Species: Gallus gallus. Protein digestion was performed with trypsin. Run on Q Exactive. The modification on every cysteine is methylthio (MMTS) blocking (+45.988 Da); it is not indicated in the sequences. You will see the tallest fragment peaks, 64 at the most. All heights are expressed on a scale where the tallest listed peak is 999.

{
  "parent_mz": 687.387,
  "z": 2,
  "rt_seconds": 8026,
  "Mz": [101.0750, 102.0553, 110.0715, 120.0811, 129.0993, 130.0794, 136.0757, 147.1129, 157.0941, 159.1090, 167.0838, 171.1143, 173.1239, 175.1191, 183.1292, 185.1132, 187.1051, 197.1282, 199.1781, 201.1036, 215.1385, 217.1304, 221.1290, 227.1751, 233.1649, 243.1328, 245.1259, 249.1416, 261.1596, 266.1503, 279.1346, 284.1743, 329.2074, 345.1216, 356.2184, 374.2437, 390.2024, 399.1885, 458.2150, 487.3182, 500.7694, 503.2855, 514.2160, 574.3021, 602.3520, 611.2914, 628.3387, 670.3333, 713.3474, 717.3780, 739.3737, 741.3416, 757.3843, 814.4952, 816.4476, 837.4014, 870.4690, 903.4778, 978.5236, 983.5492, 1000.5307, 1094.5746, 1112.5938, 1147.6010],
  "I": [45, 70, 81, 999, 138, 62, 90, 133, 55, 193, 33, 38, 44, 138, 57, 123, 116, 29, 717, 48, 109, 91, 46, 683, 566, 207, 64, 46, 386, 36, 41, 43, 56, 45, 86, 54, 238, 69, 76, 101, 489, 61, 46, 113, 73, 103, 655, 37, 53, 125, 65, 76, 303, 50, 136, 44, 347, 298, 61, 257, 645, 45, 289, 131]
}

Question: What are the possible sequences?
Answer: LLFPSVDDNLLK
Est. probability: 99%

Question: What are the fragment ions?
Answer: 120.0811 immonium F | 147.1129 y1 | 199.1781 a2 | 227.1751 b2 | 374.2437 b3 | 399.1885 int PSVD | 500.7694 y9^2+ | 514.2160 int PSVDD | 574.3021 y10^2+ | 602.3520 y5 | 717.3780 y6 | 816.4476 y7 | 903.4778 y8 | 1000.5307 y9 | 1147.6010 y10
Likely co-fragmented peptide: FLELLEPLNER (2+, m/z 686.88): 175.1191 y1 | 261.1596 b2 | 390.2024 b3 | 503.2855 b4 | 628.3387 y5 | 757.3843 y6 | 870.4690 y7 | 983.5492 y8 | 1112.5938 y9